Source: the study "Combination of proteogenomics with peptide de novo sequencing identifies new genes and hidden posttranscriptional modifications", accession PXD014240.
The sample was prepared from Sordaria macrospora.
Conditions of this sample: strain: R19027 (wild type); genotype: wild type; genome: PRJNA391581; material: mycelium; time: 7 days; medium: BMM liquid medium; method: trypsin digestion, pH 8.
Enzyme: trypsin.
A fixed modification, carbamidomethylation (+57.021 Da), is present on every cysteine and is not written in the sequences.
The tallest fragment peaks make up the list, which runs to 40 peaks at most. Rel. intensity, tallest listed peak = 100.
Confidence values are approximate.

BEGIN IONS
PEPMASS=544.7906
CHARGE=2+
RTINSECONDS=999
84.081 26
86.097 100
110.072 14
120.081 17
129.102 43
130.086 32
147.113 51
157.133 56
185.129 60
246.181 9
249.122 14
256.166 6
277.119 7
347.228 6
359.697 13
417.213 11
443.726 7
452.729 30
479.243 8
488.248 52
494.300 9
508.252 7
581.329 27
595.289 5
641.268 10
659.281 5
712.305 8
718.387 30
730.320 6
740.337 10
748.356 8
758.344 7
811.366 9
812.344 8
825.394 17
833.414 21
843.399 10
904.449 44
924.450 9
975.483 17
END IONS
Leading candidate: LAADHSFTVK (prob. 0.99)
Modifications: none; Elemental formula: C49H77N13O15; Theoretical neutral mass: 1087.5662 Da; Precursor mass error: +0.4 ppm; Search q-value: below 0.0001; From protein: AAA+ ATPase domain-containing protein (SMACR_09086, A0A8S8ZFV6); Residues: 449-458; Species: Sordaria macrospora; Neutral mass: 1087.567 Da; Order not fixed by the main ion series: none
Peak assignments: 84.08 K-NH3 immonium; 86.10 L/I immonium; 110.07 H immonium; 120.08 F immonium; 129.10 y1-H2O; 130.09 y1-NH3; 147.11 y1; 157.13 a2; 185.13 b2; 246.18 y2; 249.12 internal FT; 256.17 b3; 347.23 y3; 359.70 y6 2+; 417.21 y7 2+; 443.73 y8-H2O 2+; 452.73 y8 2+; 479.24 y9-H2O 2+; 488.25 y9 2+; 494.30 y4; 508.25 b5; 581.33 y5; 595.29 b6; 718.39 y6; 825.39 b8-H2O; 833.41 y7; 843.40 b8; 904.45 y8; 924.45 b9-H2O; 975.48 y9